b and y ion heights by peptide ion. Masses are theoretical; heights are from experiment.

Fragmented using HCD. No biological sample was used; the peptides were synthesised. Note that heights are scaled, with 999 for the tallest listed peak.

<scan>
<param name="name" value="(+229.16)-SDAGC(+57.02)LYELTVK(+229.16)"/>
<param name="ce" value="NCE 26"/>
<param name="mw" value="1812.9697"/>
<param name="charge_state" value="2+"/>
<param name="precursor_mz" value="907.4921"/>
<moz>317.2022 376.2757 432.2292 475.3441 503.2663 560.2878 576.3918 689.4759 720.3184 818.5185 833.4025 981.5818 996.4658 1094.6659 1125.5084 1238.5924 1254.6965 1311.7180 1339.6401 1382.7551 1438.7085 1497.7821</moz>
<rel_int>160 999 819 300 230 150 470 390 230 270 320 340 270 140 400 300 60 260 230 509 230 80</rel_int>
<ion>"b1" "y1" "b2" "y2" "b3" "b4" "y3" "y4" "b5" "y5" "b6" "y6" "b7" "y7" "b8" "b9" "y8" "y9" "b10" "y10" "b11" "y11"</ion>
</scan>

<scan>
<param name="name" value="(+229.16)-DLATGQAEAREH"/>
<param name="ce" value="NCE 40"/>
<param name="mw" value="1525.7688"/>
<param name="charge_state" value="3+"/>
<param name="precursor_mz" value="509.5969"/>
<moz>156.0768 256.6324 285.1194 321.1537 345.1971 356.6723 441.2205 449.2123 458.2812 512.2576 529.3184 621.8356 630.3660 641.3002 687.3875 712.3373 815.4460 840.3959 886.4832 897.4173 998.4650</moz>
<rel_int>280 60 50 40 460 80 70 10 949 480 999 50 370 370 250 460 100 40 20 70 10</rel_int>
<ion>"y1" "y4²⁺" "y2" "y5²⁺" "b1" "y6²⁺" "y3" "y8²⁺" "b2" "y4" "b3" "b10²⁺" "b4" "y5" "b5" "y6" "b6" "y7" "b7" "y8" "y9"</ion>
</scan>

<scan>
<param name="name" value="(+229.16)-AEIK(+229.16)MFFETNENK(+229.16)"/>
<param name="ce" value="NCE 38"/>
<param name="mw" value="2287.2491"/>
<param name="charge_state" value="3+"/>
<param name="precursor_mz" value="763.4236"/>
<moz>301.2073 376.2757 430.2499 450.7996 490.3187 516.3198 543.3340 589.8540 619.3613 663.3882 727.9095 733.4042 778.4333 834.4518 835.4548 873.4684 899.9761 900.5919 930.0105 956.9976 963.4944 994.5318 1031.6323 1110.5629 1178.7008 1257.6312 1388.6718 1454.8118</moz>
<rel_int>509 999 839 689 849 829 340 849 330 549 789 539 310 619 420 140 170 140 150 150 360 120 90 320 70 220 150 50</rel_int>
<ion>"b1" "y1" "b2" "b4²⁺" "y2" "b5²⁺" "b3" "b6²⁺" "y3" "b7²⁺" "b8²⁺" "y4" "b9²⁺" "y5" "b10²⁺" "y10²⁺" "b11²⁺" "b4" "y11²⁺" "b12²⁺" "y6" "y12²⁺" "b5" "y7" "b6" "y8" "y9" "b8"</ion>
</scan>

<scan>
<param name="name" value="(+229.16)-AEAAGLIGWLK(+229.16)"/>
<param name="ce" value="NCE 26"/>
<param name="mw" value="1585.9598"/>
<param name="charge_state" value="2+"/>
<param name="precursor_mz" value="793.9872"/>
<moz>301.2073 376.2757 430.2499 489.3598 501.2870 572.3242 629.3456 675.4391 732.4606 742.4297 845.5446 855.5137 912.5352 958.6287 1015.6501 1086.6873 1098.6145 1157.7244 1211.6986 1286.7670</moz>
<rel_int>280 769 509 470 390 470 250 240 999 649 539 859 290 100 430 350 320 340 420 260</rel_int>
<ion>"b1" "y1" "b2" "y2" "b3" "b4" "b5" "y3" "y4" "b6" "y5" "b7" "b8" "y6" "y7" "y8" "b9" "y9" "b10" "y10"</ion>
</scan>

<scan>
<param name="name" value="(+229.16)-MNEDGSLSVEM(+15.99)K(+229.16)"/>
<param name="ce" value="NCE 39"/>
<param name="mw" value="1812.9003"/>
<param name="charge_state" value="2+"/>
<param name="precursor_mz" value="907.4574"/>
<moz>361.2107 376.2757 475.2536 523.3112 604.2962 652.3537 719.3232 776.3446 838.4542 863.3766 976.4607 1063.4928 1162.5612 1291.6038</moz>
<rel_int>470 759 290 60 270 80 999 150 50 460 220 270 150 180</rel_int>
<ion>"b1" "y1" "b2" "y2" "b3" "y3" "b4" "b5" "y5" "b6" "b7" "b8" "b9" "b10"</ion>
</scan>

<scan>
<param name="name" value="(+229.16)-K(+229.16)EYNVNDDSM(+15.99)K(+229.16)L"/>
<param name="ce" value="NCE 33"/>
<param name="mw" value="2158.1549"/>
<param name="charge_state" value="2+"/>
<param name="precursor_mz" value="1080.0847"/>
<moz>489.3598 587.4281 661.3613 716.4707 718.8748 723.4272 838.4542 879.5340 993.5770 1014.5374 1067.5240 1092.6454 1166.5924 1206.6884 1280.6354 1321.7152 1436.7422 1443.6987</moz>
<rel_int>402 731 165 577 227 999 577 360 288 433 175 340 103 206 165 896 989 155</rel_int>
<ion>"y2" "b1" "b7²⁺" "b2" "b8²⁺" "y4" "y5" "b3" "b4" "b11²⁺" "y7" "b5" "y8" "b6" "y9" "b7" "b8" "y10"</ion>
</scan>

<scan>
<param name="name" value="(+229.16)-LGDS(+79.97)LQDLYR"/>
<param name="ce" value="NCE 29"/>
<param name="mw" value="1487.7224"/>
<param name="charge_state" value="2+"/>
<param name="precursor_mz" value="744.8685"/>
<moz>175.1190 338.1823 343.2543 400.2757 451.2664 515.3027 566.2933 694.3519 807.4359 923.4437 974.4343 1038.4706 1146.4827 1151.5547 1314.6180</moz>
<rel_int>519 190 709 100 999 799 230 120 380 50 230 300 60 70 60</rel_int>
<ion>"y1" "y2" "b1" "b2" "y3" "b3" "y4" "y5" "y6" "b6" "y7" "b7" "y9" "b8" "b9"</ion>
</scan>

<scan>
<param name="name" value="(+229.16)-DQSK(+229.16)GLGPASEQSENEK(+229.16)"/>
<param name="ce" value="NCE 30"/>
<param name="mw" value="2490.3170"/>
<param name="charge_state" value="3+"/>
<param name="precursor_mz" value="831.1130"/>
<moz>345.1971 376.2757 459.2765 473.2557 482.2509 487.7872 505.3183 544.3292 560.2878 572.8400 619.3613 621.3663 656.8849 674.3331 700.4009 702.8439 748.4039 764.9222 787.8966 828.9515 835.4359 872.4675 917.5457 936.9888 963.4944 966.5256 974.5671 994.0103 1010.0416 1058.5316 1074.0708 1087.6511 1092.5371 1144.6726 1179.5691 1250.6062 1312.7626 1347.6589 1404.6804 1528.8372 1574.7859</moz>
<rel_int>559 559 290 180 20 240 230 839 80 829 460 160 809 230 519 190 290 979 30 999 719 270 90 310 350 60 60 150 140 210 290 160 140 160 230 70 50 160 190 50 50</rel_int>
<ion>"b1" "y1" "b4²⁺" "b2" "y6²⁺" "b5²⁺" "y2" "b6²⁺" "b3" "b7²⁺" "y3" "b8²⁺" "b9²⁺" "y10²⁺" "b10²⁺" "y11²⁺" "y4" "b11²⁺" "y13²⁺" "b12²⁺" "y5" "b13²⁺" "b4" "b14²⁺" "y6" "y14²⁺" "b5" "b15²⁺" "y15²⁺" "b16²⁺" "y16²⁺" "b6" "y7" "b7" "y8" "y9" "b9" "y10" "y11" "b11" "y13"</ion>
</scan>

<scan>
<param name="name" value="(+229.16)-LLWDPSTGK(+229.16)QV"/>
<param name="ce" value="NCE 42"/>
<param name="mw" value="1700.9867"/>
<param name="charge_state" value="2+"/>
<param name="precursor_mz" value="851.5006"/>
<moz>343.2543 456.3383 603.4027 642.4177 660.4242 728.9318 757.4446 761.4719 848.5039 945.5566 1042.5770 1060.5836 1246.6630</moz>
<rel_int>999 519 60 100 130 10 519 90 60 460 10 50 20</rel_int>
<ion>"b1" "b2" "y3" "b3" "y4" "b9²⁺" "b4" "y5" "y6" "y7" "b7" "y8" "y9"</ion>
</scan>

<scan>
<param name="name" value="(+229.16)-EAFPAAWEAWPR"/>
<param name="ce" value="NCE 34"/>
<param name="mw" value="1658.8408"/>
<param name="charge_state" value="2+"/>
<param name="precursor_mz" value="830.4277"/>
<moz>175.1190 272.1717 359.2128 430.2499 458.2510 529.2881 577.3184 658.3307 674.3711 745.4082 844.4100 915.4471 986.4843 1002.5247 1083.5370 1131.5673 1202.6044 1230.6055 1301.6426 1388.6836 1485.7365</moz>
<rel_int>70 230 579 729 50 529 909 60 50 180 110 90 90 120 999 280 290 240 380 70 30</rel_int>
<ion>"y1" "y2" "b1" "b2" "y3" "y4" "b3" "y5" "b4" "b5" "y6" "y7" "y8" "b7" "y9" "b8" "b9" "y10" "y11" "b10" "b11"</ion>
</scan>

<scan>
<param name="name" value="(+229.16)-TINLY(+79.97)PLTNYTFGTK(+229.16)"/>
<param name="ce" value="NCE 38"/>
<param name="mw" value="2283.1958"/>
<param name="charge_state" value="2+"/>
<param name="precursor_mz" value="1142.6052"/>
<moz>331.2179 376.2757 444.3019 477.3234 534.3448 558.3448 671.4290 681.4133 782.4610 914.4586 945.5243 977.4999 1059.5673 1124.5955 1160.6149 1273.6990 1370.7517</moz>
<rel_int>789 559 460 220 579 999 759 340 330 569 170 160 170 150 150 50 509</rel_int>
<ion>"b1" "y1" "b2" "y2" "y3" "b3" "b4" "y4" "y5" "b5" "y6" "y14²⁺" "y7" "b7" "y8" "y9" "y10"</ion>
</scan>